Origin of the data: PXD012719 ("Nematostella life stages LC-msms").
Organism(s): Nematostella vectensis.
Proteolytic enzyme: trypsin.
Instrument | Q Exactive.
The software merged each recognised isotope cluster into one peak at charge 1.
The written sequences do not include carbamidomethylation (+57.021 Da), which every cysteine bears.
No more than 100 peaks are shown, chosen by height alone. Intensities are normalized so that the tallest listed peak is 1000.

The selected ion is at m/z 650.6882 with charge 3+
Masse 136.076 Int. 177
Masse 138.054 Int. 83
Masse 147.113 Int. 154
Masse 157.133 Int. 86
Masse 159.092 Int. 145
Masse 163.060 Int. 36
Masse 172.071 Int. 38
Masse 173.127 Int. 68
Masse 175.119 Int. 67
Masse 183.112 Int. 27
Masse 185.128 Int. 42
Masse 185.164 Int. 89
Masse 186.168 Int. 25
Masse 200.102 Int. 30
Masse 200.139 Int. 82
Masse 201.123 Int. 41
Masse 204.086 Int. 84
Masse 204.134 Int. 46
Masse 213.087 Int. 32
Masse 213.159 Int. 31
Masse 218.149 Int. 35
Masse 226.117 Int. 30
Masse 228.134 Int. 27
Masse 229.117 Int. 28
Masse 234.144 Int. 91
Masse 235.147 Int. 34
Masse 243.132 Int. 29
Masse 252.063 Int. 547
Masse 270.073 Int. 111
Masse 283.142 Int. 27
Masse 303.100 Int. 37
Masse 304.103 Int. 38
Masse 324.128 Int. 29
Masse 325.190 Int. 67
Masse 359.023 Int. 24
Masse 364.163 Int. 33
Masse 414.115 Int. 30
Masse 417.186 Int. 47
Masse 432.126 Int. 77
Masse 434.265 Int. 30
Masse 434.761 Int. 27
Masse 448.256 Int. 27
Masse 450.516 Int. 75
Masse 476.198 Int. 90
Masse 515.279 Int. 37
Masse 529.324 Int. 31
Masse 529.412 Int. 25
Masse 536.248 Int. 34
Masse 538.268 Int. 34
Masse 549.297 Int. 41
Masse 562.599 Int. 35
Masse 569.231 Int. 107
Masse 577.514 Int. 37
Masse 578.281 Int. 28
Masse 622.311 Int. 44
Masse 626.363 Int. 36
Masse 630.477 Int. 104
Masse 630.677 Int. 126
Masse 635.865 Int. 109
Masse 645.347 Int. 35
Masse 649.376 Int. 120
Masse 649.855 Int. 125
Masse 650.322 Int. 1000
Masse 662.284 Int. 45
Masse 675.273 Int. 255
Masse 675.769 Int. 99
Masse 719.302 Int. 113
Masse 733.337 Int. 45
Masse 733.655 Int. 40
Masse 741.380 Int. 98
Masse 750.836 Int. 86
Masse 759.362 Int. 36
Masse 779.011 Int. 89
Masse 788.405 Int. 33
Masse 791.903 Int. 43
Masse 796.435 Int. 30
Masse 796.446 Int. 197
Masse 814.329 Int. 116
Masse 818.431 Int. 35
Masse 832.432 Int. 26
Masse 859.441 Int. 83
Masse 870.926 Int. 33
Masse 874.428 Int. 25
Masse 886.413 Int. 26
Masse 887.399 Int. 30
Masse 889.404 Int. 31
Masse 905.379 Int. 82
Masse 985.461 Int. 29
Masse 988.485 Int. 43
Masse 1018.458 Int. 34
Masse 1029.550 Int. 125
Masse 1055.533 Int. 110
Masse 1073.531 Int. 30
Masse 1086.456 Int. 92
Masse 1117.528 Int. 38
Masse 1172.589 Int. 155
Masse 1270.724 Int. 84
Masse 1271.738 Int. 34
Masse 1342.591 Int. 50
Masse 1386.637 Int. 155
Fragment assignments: 147.113 is y1 +K, 218.149 is y2 +A, 626.363 is y6, 741.380 is y7 +D, 1055.533 is y10 +SNI, 325.190 is b6(2+), 796.446 is b7 +F, 448.256 is b8(2+) +V, 200.139 is y2-18, 201.123 is y2-17
Possible identities:
  KGLNVHFVSNIDGTHLAK: high
PTMs: none; Molecular formula: C87H140N26O25; Precursor error: -2.8 ppm; Explained intensity: 11%; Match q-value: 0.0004; Source protein: Glucose-6-phosphate isomerase (NEMVEDRAFT_v1g189712, A7SGU1); Protein positions: 177-194; Taxon: Nematostella vectensis; Measured neutral mass: 1949.043 Da; Order not fixed by the main ion series: K1-H6, S9-I11, G13-L16